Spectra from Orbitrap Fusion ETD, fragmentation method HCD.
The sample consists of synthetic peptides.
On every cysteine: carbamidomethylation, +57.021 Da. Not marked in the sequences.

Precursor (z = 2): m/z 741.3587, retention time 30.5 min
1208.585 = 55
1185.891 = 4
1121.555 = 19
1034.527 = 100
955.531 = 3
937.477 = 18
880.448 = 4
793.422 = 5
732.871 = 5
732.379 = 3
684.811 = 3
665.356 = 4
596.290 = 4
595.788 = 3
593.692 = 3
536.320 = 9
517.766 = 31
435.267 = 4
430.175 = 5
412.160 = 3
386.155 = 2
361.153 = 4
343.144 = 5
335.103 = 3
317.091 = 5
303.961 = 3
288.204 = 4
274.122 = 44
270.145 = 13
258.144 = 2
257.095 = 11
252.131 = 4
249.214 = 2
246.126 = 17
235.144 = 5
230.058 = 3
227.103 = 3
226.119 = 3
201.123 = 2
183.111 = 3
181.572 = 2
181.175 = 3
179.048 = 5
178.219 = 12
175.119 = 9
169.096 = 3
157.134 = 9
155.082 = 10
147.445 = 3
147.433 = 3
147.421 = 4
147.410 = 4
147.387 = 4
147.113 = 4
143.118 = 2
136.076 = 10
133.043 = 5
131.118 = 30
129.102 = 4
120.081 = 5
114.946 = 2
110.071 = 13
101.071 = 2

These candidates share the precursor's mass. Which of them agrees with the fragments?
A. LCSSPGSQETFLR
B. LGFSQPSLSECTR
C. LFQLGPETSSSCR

Best fit: A

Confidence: near certain
Fragment assignments: 101.071 is Imm-Q; 120.081 is Imm-F; 133.043 is Imm-C(cam); 155.082 is int(PG); 175.119 is y1; 246.126 is a2; 274.122 is b2; 288.204 is y2; 317.091 is int(CSS-H2O); 335.103 is int(CSS); 343.144 is b3-H2O; 361.153 is b3; 430.175 is b4-H2O; 435.267 is y3; 517.766 is y9²⁺; 536.320 is y4; 595.788 is y11-H2O²⁺; 596.290 is y11-NH3²⁺; 665.356 is y5; 684.811 is y12²⁺; 793.422 is y6; 880.448 is y7; 937.477 is y8; 1034.527 is y9; 1121.555 is y10; 1208.585 is y11